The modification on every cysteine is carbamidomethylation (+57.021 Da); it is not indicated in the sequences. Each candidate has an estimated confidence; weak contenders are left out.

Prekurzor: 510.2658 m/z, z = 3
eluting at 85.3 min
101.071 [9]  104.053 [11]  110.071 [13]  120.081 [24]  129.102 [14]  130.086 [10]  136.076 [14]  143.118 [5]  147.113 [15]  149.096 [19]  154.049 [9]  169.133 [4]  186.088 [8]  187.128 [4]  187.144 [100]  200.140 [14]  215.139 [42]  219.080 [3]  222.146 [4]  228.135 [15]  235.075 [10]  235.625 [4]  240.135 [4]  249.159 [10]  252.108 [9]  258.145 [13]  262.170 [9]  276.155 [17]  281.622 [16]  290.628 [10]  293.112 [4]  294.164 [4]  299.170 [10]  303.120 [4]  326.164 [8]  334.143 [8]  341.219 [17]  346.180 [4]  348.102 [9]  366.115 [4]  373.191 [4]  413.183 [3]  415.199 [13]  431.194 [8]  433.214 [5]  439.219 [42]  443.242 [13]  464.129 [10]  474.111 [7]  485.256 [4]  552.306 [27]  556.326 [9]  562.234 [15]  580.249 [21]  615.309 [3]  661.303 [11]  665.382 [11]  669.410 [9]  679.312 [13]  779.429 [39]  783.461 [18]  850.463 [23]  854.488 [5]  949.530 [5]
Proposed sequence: TLMSM[Oxidation]VANLLYEK (99%)
Elemental formula: C67H113N15O21S2
Theoretical neutral mass: 1527.7677 Da
Taxon: Homo sapiens
Measured neutral mass: 1527.776 Da
Peaks accounted for: 104.053 -> M immonium, 129.102 -> y1-H2O, 130.086 -> y1-NH3, 136.076 -> Y immonium, 147.113 -> y1, 186.088 -> AN internal, 187.144 -> a2, 200.140 -> NL-CO internal, 215.139 -> b2, 219.080 -> MS internal, 228.135 -> NL internal, 235.075 -> SM[Oxidation] internal, 258.145 -> y2-H2O, 276.155 -> y2, 293.112 -> YE internal, 299.170 -> ANL internal, 334.143 -> SM[Oxidation]V internal, 341.219 -> NLL internal, 346.180 -> b3, 348.102 -> MSM[Oxidation]-H2O internal, 366.115 -> MSM[Oxidation] internal, 415.199 -> b4-H2O, 433.214 -> b4, 439.219 -> y3, 552.306 -> y4, 562.234 -> b5-H2O, 580.249 -> b5, 661.303 -> b6-H2O, 665.382 -> y5, 679.312 -> b6, 779.429 -> y6, 850.463 -> y7, 949.530 -> y8

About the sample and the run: The sample analysed here came from Homo sapiens. The sample: extract: diGly (K-epsilon-GG) ubiquitin remnant enrichment; method: triplex SILAC (light/medium/heavy), basic reversed-phase fractionation, Q Exactive; silac mix: light DMSO, medium lenalidomide 1 uM, heavy lenalidomide 10 uM; fraction: 4. The peptide ions were fragmented by HCD.